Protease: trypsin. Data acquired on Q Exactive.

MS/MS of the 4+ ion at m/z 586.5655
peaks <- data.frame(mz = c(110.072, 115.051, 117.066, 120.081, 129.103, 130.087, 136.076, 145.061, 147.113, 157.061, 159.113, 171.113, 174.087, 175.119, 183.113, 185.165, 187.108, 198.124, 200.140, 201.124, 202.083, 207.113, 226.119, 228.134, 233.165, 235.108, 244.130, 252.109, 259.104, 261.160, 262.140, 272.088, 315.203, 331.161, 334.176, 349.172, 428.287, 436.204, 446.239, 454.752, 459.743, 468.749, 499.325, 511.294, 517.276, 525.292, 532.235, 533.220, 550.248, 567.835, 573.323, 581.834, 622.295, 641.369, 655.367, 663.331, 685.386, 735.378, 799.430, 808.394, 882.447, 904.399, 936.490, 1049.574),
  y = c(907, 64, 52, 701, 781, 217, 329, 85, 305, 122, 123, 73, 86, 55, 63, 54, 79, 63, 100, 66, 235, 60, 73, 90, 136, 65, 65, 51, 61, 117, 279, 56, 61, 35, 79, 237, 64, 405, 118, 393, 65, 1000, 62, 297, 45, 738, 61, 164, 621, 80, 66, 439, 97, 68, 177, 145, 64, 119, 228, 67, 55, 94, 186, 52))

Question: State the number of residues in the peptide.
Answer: Length: 22 residues.

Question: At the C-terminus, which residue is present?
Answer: Lysine (K)

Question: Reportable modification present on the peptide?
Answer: Modifications to report: none.

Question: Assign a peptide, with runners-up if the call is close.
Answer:
1) KSVLAADNHLIFIGSNINSSDK | very high, 99%

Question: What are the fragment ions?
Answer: 468.749 (b9(2+)), 110.072 (immonium H), 129.103 (y1-18), 525.292 (b10(2+)), 120.081 (immonium F), 550.248 (y5), 581.834 (b11(2+)), 436.204 (y4), 147.113 (y1), 262.140 (y2), 349.172 (y3), 202.083 (int(SN)), 799.430 (b8), 130.087 (y1-17), 936.490 (b9), 655.367 (b12(2+)), 533.220 (y5-17), 663.331 (y6), 233.165 (int(IF-28)), 159.113 (int(SV-28)), 261.160 (int(IF)), 200.140 (int(NI-28)), 904.399 (y9-17), 228.134 (int(NI)), 174.087 (int(SN-28)), 145.061 (int(GS)), 187.108 (int(SV)), 171.113 (int(IG)), 573.323 (b11-17(2+)), 244.130 (y2-18), 459.743 (b9-18(2+)), 428.287 (b4), 685.386 (b7), 198.124 (b2-18), 499.325 (b5), 259.104 (int(GSN)), 532.235 (y5-18), 315.203 (b3), 117.066 (int(GS-28)), 1049.574 (b10), 252.109 (int(NH)), 331.161 (y3-18)